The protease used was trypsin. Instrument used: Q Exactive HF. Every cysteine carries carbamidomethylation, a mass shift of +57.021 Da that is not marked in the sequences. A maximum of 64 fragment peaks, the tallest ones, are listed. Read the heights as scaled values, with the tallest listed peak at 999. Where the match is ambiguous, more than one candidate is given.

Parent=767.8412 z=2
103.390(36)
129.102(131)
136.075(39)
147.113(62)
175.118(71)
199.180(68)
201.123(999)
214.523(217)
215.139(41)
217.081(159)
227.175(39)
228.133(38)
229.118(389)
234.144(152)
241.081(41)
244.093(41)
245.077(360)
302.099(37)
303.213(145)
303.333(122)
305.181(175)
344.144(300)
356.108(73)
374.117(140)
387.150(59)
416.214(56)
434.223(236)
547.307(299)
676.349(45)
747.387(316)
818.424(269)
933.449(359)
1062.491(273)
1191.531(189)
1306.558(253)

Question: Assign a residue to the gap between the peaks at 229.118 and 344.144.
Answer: It works out to 115.026, which fits aspartate (D) (residue mass 115.027).

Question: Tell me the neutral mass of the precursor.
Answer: The expression (m/z − 1.00728) × 2 evaluates to 1533.668 Da.

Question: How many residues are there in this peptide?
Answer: Its length is 14 residues.

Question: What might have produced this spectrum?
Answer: {"DLDEEDAAEIEASK": 0.99}

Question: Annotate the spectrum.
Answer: 201.123 a2, 229.118 b2, 245.077 DE internal, 933.449 y9, 747.387 y7, 344.144 b3, 547.307 y5, 1062.491 y10, 818.424 y8, 1306.558 y12, 434.223 y4, 1191.531 y11, 305.181 y3, 217.081 DE-CO internal, 234.144 y2, 374.117 DEE internal, 129.102 y1-H2O, 356.108 DEE-H2O internal, 147.113 y1, 387.150 EDAA internal, 416.214 y4-H2O, 676.349 y6

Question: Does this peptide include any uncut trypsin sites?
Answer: No.

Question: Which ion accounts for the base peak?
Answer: The ion observed at m/z 201.123 is a2. It represents the first 2 residues (DL), charge 1+, minus CO.

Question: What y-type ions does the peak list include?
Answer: y1, y2, y3, y4, y5, y6, y7, y8, y9, y10, y11 and y12.

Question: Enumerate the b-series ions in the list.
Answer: b2 and b3.